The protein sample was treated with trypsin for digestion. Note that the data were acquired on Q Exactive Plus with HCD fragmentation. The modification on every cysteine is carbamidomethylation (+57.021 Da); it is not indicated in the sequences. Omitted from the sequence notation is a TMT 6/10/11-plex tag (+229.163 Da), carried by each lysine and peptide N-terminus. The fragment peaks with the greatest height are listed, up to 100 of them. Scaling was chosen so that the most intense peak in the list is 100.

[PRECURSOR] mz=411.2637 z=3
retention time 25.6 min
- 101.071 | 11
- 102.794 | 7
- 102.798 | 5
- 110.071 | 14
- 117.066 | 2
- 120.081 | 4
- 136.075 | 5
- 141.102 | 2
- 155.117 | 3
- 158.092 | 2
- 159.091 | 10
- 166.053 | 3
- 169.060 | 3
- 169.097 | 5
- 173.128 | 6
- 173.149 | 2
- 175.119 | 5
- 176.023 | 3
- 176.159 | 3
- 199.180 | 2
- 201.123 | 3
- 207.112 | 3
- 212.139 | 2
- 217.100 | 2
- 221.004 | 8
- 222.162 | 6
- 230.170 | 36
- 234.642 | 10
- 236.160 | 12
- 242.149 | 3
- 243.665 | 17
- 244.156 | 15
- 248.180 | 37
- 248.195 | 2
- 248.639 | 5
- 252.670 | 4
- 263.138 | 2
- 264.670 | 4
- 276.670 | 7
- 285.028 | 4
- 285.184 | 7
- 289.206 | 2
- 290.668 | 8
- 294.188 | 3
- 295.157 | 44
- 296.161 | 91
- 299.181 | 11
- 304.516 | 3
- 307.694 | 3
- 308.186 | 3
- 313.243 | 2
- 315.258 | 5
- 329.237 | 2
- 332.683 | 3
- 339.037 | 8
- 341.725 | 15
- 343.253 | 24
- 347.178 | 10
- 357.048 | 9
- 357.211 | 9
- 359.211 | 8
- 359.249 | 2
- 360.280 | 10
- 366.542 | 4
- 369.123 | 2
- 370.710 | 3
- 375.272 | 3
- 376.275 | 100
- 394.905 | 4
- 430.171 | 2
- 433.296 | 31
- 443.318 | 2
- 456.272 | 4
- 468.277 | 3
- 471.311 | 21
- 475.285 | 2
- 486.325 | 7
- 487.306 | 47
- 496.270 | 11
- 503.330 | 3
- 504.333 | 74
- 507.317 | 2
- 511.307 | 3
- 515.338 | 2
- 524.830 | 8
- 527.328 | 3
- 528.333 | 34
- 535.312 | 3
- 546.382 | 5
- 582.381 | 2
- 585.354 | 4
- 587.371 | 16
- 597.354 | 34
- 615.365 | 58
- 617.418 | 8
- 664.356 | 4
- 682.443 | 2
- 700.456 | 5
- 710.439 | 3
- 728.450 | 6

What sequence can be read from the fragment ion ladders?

The precursor at m/z 411.2637, charge 3+, has a neutral mass of 1230.769 Da.

y-ion series, C-terminus onward, starting at 19.018 (water plus a proton):
y1 376.275: +357.257 = K(+229.16)
y2 504.333: +128.058 = Q
y3 617.418: +113.085 = L/I
Final y -> MH+: 614.36 = an unread stretch

b fragments, read from the N-terminus, starting with one proton (1.007):
b1 343.253: +342.246 = L/I with the terminal +229.16
b2 471.311: +128.058 = Q
b3 528.333: +57.022 = G
b4 615.365: +87.032 = S
b5 728.450: +113.085 = L/I
Step from the final b ion to the whole peptide (MH+ - H2O): 485.32 = a gap that could be K(+229.16) + Q

Spectrum assigned to LQGSLQK (calc. 1230.770 Da). Note that the steps do not separate L from I.

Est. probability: 99%
Ions assigned:
- imm Q, 101.07
- int. SL-CO, 173.13
- int. SL, 201.12
- whole tag, 230.17
- int. LQ, 242.15
- y2-NH3++, 244.16
- y2++, 252.67
- a1+, 315.26
- b1+, 343.25
- y1-NH3+, 359.25
- y1+, 376.28
- a2+, 443.32
- b2+, 471.31
- y2-H2O+, 486.33
- y2-NH3+, 487.31
- y2+, 504.33
- b3-NH3+, 511.31
- b3+, 528.33
- a4+, 587.37
- b4-H2O+, 597.35
- b4+, 615.37
- y3+, 617.42
- a5+, 700.46
- b5-H2O+, 710.44
- b5+, 728.45